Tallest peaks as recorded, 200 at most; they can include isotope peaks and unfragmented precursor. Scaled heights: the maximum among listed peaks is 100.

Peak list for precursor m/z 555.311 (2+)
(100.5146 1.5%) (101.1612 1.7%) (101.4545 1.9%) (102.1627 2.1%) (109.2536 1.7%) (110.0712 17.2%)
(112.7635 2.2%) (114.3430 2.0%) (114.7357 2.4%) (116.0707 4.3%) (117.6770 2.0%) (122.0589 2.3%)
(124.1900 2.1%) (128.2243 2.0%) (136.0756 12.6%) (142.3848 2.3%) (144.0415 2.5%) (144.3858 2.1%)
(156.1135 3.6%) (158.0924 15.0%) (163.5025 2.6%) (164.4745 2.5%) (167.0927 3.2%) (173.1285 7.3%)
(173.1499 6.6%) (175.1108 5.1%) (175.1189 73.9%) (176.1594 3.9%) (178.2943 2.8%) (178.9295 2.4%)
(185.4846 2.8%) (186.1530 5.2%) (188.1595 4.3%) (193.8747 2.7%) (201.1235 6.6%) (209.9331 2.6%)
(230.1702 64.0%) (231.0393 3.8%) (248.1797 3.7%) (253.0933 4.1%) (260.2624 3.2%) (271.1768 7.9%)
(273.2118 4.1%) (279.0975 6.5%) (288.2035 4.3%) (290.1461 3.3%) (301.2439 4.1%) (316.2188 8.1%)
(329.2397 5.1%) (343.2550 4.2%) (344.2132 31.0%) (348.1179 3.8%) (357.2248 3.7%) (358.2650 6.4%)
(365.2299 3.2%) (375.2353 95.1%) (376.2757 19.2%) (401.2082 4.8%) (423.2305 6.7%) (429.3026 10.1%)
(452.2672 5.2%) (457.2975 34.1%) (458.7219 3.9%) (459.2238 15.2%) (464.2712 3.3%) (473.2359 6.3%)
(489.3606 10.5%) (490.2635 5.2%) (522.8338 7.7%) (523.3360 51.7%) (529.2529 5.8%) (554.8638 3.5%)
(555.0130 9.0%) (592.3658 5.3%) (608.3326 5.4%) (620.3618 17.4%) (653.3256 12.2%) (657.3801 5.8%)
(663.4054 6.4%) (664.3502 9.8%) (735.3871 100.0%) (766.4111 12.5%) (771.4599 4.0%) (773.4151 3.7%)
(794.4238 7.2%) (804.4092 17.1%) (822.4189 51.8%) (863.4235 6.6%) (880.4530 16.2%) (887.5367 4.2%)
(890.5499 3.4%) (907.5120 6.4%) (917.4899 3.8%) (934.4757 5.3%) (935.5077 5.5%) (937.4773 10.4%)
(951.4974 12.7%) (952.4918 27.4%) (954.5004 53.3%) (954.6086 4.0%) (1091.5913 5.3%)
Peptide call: [TMT6plex]-NLYDSIR
Match confidence: 0.99
Modifications: a TMT 6/10/11-plex tag on the N-terminus | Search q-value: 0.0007 | Species: Canis lupus | Precursor neutral mass: 1108.607 Da | Stretches of unproven order: none
Peak labels: 136.0756 imm. Y, 158.0924 y1-NH3, 173.1285 int. SI-CO, 175.1189 y1, 201.1235 int. SI, 230.1702 tag ion, 271.1768 y2-NH3, 279.0975 int. YD, 288.2035 y2, 316.2188 a1, 344.2132 b1, 357.2248 y3-H2O, 375.2353 y3, 429.3026 a2, 457.2975 b2, 473.2359 y4-NH3, 490.2635 y4, 592.3658 a3, 620.3618 b3, 653.3256 y5, 735.3871 b4, 766.4111 y6, 794.4238 a5, 804.4092 b5-H2O, 822.4189 b5, 907.5120 a6, 917.4899 b6-H2O, 935.5077 b6

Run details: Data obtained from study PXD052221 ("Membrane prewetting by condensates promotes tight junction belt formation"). Sample source (organism): Canis lupus familiaris. Sample details: strain: MDCK-II. The digesting enzyme was trypsin. Spectra from Orbitrap Fusion Lumos.